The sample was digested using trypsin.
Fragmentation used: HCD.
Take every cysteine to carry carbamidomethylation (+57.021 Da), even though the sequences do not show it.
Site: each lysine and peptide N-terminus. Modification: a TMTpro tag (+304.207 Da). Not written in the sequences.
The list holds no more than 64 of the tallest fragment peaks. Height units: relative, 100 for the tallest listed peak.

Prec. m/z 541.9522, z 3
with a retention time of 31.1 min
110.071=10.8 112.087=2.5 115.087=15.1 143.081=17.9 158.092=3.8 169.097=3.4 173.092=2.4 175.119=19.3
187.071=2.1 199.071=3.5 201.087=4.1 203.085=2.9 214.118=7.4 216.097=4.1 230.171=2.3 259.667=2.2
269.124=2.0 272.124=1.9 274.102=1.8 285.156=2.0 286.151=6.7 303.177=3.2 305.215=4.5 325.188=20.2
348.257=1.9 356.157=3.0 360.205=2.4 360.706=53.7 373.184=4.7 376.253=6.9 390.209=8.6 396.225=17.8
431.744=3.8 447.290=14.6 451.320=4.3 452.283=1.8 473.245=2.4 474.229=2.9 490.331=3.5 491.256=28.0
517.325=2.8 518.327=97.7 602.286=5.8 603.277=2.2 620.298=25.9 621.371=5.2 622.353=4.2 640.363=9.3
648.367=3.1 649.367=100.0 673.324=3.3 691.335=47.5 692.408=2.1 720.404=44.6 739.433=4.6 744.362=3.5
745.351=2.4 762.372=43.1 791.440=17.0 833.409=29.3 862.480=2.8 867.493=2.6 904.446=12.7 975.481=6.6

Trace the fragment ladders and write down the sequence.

The precursor appears at m/z 541.9522 with charge 3+; its neutral mass is 1622.835 Da.

y series, read from the C-terminus, beginning at water plus a proton (19.018):
y1 175.119: +156.101 = R
y2 303.177: +128.058 = Q
y3 390.209: +87.032 = S
y4 491.256: +101.047 = T
y5 620.298: +129.042 = E
y6 691.335: +71.037 = A
y7 762.372: +71.037 = A
y8 833.409: +71.037 = A
y9 904.446: +71.037 = A
y10 975.481: +71.035 = A
Mass difference, last y ion to MH+: 648.36 = a gap (residues unknown)

For the b series, read from the N-terminus and start from a proton (1.007):
b1 376.253: +375.246 = A with the terminal +304.21
b2 447.290: +71.037 = A
b3 518.327: +71.037 = A
b4 649.367: +131.040 = M
b5 720.404: +71.037 = A
b6 791.440: +71.036 = A
b7 862.480: +71.040 = A

Result: AAAMAAAAAETSQR, 1622.837 Da (calculated).

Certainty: 0.99
Ion assignments: 175.119 y1 +R, 303.177 y2 +Q, 390.209 y3 +S, 491.256 y4 +T, 620.298 y5 +E, 691.335 y6 +A, 762.372 y7 +A, 833.409 y8 +A, 904.446 y9 +A, 975.481 y10 +A, 376.253 b1 +A, 447.290 b2 +A, 518.327 b3 +A, 649.367 b4 +M, 720.404 b5 +A, 791.440 b6 +A, 862.480 b7 +A, 158.092 y1-NH3, 286.151 y2-NH3, 373.184 y3-NH3, 473.245 y4-H2O, 474.229 y4-NH3, 602.286 y5-H2O, 603.277 y5-NH3, 673.324 y6-H2O, 744.362 y7-H2O, 745.351 y7-NH3, 348.257 a1, 490.331 a3, 621.371 a4, 692.408 a5, 115.087 AA-CO internal, 143.081 AA internal, 173.092 AE-CO internal, 201.087 AE internal, 203.085 AM internal, 214.118 AAA internal, 216.097 SQ internal, 272.124 AAE internal, 285.156 AAAA internal, 112.087 imm R-NH3, 305.215 cleaved tag